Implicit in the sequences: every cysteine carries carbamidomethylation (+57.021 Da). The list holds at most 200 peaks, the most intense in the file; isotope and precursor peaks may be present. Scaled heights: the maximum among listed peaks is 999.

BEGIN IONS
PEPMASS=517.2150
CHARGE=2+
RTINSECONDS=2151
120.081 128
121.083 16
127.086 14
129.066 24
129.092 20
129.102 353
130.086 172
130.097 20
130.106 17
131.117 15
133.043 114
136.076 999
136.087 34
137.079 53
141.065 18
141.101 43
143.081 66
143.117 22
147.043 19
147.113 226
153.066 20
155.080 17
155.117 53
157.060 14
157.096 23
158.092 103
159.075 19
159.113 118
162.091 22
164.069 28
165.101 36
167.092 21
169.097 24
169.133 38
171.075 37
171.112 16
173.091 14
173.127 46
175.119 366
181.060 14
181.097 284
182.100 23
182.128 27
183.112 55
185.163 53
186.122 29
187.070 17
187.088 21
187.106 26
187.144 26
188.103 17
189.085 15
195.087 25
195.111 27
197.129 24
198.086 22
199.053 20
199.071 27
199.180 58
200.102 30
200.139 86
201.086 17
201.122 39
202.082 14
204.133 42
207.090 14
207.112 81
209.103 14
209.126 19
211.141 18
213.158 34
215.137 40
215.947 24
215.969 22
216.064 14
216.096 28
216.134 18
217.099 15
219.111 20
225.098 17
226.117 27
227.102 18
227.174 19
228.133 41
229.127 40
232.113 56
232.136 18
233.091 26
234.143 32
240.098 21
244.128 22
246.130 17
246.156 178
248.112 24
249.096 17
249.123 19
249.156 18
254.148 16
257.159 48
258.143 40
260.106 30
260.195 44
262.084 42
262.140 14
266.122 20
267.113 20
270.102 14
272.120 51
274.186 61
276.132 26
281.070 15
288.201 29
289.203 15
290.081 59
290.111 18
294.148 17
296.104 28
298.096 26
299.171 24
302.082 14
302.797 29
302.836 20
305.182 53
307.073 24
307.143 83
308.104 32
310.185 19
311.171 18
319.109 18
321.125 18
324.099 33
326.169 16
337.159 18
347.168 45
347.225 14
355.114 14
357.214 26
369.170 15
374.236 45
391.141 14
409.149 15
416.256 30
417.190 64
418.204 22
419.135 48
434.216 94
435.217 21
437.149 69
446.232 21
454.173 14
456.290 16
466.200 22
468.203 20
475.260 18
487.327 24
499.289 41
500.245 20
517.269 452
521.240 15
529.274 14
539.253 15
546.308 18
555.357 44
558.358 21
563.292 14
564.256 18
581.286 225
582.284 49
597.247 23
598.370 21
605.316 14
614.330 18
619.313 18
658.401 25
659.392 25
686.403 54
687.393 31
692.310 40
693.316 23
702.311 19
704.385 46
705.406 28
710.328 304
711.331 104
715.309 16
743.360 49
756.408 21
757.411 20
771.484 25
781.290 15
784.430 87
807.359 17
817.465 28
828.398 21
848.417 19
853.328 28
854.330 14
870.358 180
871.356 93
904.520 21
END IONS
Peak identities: 136.08 imm Y, 175.12 y1, 710.33 y5, 581.29 y4, 870.36 y6, 120.08 imm F, 133.04 imm C(cam), 711.33 y5 iso1, 158.09 y1-NH3, 434.22 y3, 871.36 y6 iso1, 437.15 internal-CEF, 417.19 y3-NH3, 274.19 y2, 137.08 imm Y iso1, 582.28 y4 iso1, 419.14 internal-CEF-H2O, 257.16 y2-NH3, 692.31 y5-H2O, 324.10 b2, 853.33 y6-NH3, 296.10 a2, 693.32 y5-H2O iso1, 435.22 y3 iso1, 564.26 y4-NH3, 121.08 imm F iso1, 854.33 y6-NH3 iso1
Rank 1: YCEFCVR - near certain
PTMs: only the fixed ones; Error: -0.3 ppm; Intensity explained: 35%; Bond coverage: 6 of 6; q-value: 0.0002; Species: Proteus mirabilis; Precursor neutral mass: 1032.415 Da
Probably mixed in: MGAHAEIESNTVLCHGVDK [z=4] - 147.11 y1, 260.11 b3, 262.14 y2, 468.20 b5, 597.25 b6, 828.40 y7

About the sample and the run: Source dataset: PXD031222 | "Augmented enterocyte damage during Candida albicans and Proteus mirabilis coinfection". Species in the dataset: Candida albicans and Proteus mirabilis HI4320. Recorded for this sample: strain: HI4320; medium: KBM cell culture medium; treatment: none (unconditioned medium); time: 5 h. enzyme=trypsin. For these measurements the instrument was Q Exactive HF.